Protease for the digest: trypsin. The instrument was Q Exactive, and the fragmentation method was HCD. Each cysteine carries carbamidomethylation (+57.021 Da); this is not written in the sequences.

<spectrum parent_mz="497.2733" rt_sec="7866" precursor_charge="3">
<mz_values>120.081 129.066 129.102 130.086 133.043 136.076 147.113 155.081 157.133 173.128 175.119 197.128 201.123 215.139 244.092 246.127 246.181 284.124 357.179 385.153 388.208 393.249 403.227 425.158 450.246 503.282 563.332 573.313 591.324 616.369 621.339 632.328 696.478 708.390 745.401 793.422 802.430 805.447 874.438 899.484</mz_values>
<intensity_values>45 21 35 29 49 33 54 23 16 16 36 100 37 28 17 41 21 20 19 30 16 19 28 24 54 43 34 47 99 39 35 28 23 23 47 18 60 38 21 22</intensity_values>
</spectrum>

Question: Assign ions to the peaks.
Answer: y1 +K (147.113); y4 +DQI (503.282); y5 +L (616.369); y7 +GE (802.430); y8 +P (899.484); y8^2+ (450.246); b5 (591.324); b7 +PG (745.401); b8 +E (874.438); y1-H2O (129.102); y1-NH3 (130.086); b5-H2O (573.313); a5 (563.332); int PGE (284.124); int LDQ (357.179); imm(Y) (136.076)

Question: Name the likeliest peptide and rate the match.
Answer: ARYLSPGELDQIK
Chance of being right: 99%